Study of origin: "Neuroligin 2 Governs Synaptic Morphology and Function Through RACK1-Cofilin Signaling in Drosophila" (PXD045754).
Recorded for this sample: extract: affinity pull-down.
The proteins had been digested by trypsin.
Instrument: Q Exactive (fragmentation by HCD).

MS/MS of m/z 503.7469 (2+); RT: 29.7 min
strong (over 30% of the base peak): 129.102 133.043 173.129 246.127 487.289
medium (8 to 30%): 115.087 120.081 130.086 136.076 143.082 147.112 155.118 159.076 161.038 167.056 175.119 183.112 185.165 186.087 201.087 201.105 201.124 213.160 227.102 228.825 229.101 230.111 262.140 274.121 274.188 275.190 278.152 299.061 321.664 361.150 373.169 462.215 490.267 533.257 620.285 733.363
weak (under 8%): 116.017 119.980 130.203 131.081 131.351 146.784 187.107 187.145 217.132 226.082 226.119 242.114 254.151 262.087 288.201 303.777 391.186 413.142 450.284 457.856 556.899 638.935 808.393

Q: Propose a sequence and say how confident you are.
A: C(cam)IISAAEDK 99%

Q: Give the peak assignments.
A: 147.112: y1, 262.140: y2, 391.186: y3, 462.215: y4, 533.257: y5, 620.285: y6, 733.363: y7, 274.121: b2, 129.102: y1-H2O, 130.086: y1-NH3, 373.169: y3-H2O, 133.043: a1, 246.127: a2, 230.111: int. SAA

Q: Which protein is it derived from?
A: Serine-threonine kinase receptor-associated protein (wmd, Q9W1N4), residues 160 to 168.